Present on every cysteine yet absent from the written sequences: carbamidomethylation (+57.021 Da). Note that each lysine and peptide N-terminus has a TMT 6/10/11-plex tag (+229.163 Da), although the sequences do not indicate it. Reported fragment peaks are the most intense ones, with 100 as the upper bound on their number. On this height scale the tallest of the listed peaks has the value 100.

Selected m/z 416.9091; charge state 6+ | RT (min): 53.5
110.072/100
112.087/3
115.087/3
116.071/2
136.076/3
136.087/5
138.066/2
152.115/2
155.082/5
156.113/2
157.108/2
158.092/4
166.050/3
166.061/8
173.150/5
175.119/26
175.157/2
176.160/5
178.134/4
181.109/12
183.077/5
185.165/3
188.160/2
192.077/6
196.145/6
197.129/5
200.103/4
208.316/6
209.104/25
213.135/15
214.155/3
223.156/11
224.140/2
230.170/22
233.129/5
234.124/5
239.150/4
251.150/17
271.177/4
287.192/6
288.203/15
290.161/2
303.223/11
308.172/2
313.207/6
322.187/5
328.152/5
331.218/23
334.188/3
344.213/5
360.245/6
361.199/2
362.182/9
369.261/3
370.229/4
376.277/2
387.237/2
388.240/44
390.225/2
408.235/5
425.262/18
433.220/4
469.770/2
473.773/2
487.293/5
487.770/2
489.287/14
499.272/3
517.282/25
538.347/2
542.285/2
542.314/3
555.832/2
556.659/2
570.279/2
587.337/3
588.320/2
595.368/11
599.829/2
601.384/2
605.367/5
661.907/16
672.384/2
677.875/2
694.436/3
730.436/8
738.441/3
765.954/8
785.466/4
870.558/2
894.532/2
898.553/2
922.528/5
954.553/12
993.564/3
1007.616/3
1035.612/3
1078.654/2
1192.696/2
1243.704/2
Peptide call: TGEAQIHAHLVRPYVGIHLR (firm)
Mods: only the fixed ones | Calculated mass: 2495.4076 Da | Precursor error: +1.3 ppm | Matched intensity: 72% | Bond coverage: 17 of 19 | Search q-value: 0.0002 | Protein match: GDP-fucose protein O-fucosyltransferase 1 (POFUT1, Q9H488) | Observed mass: 2495.411 Da | Residues the ladder does not order: Q5-I6, P13-Y14
Fragment ions: 175.119 (y1 +R); 288.203 (y2 +L); 425.262 (y3 +H); 213.135 (y3++); 538.347 (y4 +I); 595.368 (y5 +G); 694.436 (y6 +V); 954.553 (y8 +PY); 555.832 (y9++ +R); 605.367 (y10++ +V); 661.907 (y11++ +L); 730.436 (y12++ +H); 487.293 (y12+++); 765.954 (y13++ +A); 556.659 (y14+++ +H); 331.218 (b1 +T); 388.240 (b2 +G); 517.282 (b3 +E); 588.320 (b4 +A); 157.108 (y1-H2O); 158.092 (y1-NH3); 271.177 (y2-NH3); 408.235 (y3-NH3); 1192.696 (y10-NH3); 370.229 (b2-H2O); 499.272 (b3-H2O); 303.223 (a1); 360.245 (a2); 489.287 (a3); 181.109 (internal-HA-CO); 200.103 (internal-AQ); 209.104 (internal-HA); 223.156 (internal-IH-CO); 251.150 (internal-IH); 308.172 (internal-GIH); 322.187 (internal-IHA); 369.261 (internal-LVR); 110.072 (imm H); 112.087 (imm R-NH3); 136.076 (imm Y); 230.170 (whole tag)

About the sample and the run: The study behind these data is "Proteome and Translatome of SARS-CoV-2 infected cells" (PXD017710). The material is from Homo sapiens. Recorded for this sample: run type: fraction series; material: cells; fraction: 6. The peptides result from digestion with trypsin. The mass spectrometer used was Q Exactive HF, with HCD as the fragmentation method.